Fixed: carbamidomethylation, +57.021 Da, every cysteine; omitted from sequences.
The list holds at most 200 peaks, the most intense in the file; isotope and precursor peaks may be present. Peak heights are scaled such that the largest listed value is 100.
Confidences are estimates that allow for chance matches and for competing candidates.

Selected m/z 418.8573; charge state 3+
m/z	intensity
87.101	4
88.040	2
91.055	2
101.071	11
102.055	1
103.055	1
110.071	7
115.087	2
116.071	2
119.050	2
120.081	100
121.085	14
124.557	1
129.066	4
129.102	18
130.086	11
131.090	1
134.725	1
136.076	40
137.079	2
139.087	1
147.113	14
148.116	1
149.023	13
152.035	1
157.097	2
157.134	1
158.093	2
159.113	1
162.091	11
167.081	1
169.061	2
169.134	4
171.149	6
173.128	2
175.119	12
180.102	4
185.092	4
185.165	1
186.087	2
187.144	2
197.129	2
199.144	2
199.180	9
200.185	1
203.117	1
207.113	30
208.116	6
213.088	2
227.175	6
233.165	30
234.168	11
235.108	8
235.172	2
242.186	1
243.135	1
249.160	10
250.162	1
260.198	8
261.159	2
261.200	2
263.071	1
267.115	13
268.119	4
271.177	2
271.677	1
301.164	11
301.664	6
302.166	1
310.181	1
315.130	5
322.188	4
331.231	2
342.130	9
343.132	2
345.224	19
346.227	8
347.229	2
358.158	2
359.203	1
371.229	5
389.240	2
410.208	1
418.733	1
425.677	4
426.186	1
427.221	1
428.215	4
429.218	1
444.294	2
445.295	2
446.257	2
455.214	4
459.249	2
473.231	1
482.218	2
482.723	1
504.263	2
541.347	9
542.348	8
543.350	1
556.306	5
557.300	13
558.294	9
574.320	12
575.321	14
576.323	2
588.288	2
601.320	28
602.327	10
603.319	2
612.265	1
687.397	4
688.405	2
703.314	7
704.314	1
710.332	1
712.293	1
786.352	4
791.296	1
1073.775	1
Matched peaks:
175.119,y1
322.188,y2
459.249,y3
588.288,y4
703.314,y5
425.677,y6^2
482.218,y7^2
129.066,b2
158.093,y1-NH3
786.352,y6-CH4SO
101.071,a2
88.040,Imm-D
102.055,Imm-E
110.071,Imm-H
120.081,Imm-F
136.076,Imm-Y
121.085,Imm-F 13C
137.079,Imm-Y 13C
482.723,y7^2 13C
704.314,y5 13C
What it could be:
1. GAYLM(ox)DEHFR (firm, 99%)
Molecular formula: C55H79N15O17S
Calculated monoisotopic mass: 1253.5499 Da
Explained intensity: 31%
Bond coverage: 8 of 9
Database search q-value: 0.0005
Order not shown by the fragments: G1-A2

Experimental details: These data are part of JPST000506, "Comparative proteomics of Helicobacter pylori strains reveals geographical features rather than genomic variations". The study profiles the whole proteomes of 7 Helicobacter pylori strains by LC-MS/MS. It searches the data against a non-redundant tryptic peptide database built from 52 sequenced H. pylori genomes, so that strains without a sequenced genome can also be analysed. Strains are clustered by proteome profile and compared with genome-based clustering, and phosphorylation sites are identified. Experimental condition: organism: Helicobacter pylori. Proteolysis was carried out with trypsin.